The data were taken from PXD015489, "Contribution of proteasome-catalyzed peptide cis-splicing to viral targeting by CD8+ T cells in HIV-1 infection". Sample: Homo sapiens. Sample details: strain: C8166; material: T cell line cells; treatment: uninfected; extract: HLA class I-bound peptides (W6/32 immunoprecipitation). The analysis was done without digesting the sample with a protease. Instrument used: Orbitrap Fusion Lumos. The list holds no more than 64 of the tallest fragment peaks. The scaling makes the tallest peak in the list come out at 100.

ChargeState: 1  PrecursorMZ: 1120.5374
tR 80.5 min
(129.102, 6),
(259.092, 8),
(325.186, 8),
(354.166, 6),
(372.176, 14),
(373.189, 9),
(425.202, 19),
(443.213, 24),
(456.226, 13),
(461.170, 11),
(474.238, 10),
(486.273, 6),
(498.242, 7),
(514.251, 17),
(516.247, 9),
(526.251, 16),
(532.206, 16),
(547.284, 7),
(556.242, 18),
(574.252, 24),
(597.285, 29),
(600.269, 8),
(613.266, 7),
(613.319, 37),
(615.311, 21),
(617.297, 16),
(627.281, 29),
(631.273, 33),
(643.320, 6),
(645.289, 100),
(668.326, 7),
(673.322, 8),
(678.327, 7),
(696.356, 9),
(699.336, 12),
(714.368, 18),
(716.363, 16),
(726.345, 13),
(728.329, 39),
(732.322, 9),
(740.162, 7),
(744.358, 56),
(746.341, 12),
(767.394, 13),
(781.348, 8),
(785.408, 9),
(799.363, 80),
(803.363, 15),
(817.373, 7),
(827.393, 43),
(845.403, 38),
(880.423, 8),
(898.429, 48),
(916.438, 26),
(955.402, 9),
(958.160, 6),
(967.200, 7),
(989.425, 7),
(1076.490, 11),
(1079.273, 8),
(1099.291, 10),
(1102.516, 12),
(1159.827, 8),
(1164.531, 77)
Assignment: EEIAMAVTAW - 0.99
Calculated mass: 1119.5270 Da | Error: +2.7 ppm | Share of listed intensity explained: 42% | Cleavages seen: 8 of 9 | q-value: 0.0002 | Precursor neutral mass: 1119.530 Da
Peak assignments: 259.092: b2; 372.176: b3; 373.189: int. AMAV; 443.213: b4; 547.284: y5; 556.242: b5-H2O; 574.252: b5; 617.297: a6; 627.281: b6-H2O; 645.289: b6; 678.327: y6; 716.363: a7; 726.345: b7-H2O; 744.358: b7; 827.393: b8-H2O; 845.403: b8; 898.429: b9-H2O; 916.438: b9; 1102.516: parent-H2O